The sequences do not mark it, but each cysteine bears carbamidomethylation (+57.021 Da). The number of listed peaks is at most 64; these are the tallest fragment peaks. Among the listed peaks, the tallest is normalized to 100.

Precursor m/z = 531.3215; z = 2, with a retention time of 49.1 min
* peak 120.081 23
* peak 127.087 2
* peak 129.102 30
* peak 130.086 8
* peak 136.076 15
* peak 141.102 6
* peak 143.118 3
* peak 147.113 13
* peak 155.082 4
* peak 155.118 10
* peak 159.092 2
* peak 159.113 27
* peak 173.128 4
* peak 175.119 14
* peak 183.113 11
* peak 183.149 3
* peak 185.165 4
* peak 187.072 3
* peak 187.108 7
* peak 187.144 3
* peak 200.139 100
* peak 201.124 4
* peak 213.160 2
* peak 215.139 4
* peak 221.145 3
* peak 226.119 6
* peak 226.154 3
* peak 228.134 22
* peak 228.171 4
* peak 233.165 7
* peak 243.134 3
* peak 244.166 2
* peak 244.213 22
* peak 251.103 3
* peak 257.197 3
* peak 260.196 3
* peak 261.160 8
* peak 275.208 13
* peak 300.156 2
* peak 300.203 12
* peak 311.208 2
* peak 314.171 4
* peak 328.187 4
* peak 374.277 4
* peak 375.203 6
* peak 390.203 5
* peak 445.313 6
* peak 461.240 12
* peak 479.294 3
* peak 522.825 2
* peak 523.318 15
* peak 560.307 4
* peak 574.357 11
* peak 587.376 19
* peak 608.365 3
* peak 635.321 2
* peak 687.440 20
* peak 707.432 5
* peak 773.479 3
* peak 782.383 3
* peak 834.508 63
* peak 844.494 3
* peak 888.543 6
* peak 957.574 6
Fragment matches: 120.081 (imm. F), 129.102 (y1-H2O), 130.086 (y1-NH3), 147.113 (y1), 200.139 (a2), 215.139 (internal IE-CO), 228.134 (b2), 228.171 (internal VK), 233.165 (internal IF-CO), 243.134 (internal IE), 257.197 (y2-H2O), 261.160 (internal IF), 275.208 (y2), 300.156 (internal EAV), 314.171 (internal IEA), 374.277 (y3), 375.203 (b3), 390.203 (internal FIE), 445.313 (y4), 461.240 (internal FIEA), 574.357 (y5), 687.440 (y6), 834.508 (y7)
Top hit: NIFIEAVKK, 99%
Chemical formula: C50H84N12O13
Precursor mass error: +0.3 ppm
Bonds covered: 7 of 8
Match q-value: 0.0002
Taxon: Entamoeba histolytica
Measured neutral mass: 1060.628 Da

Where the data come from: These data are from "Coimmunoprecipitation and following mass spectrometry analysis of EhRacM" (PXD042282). The sample analysed here came from Entamoeba histolytica HM-1:IMSS. Digestion protease: trypsin. Measurements were performed with Orbitrap Fusion Lumos as the instrument.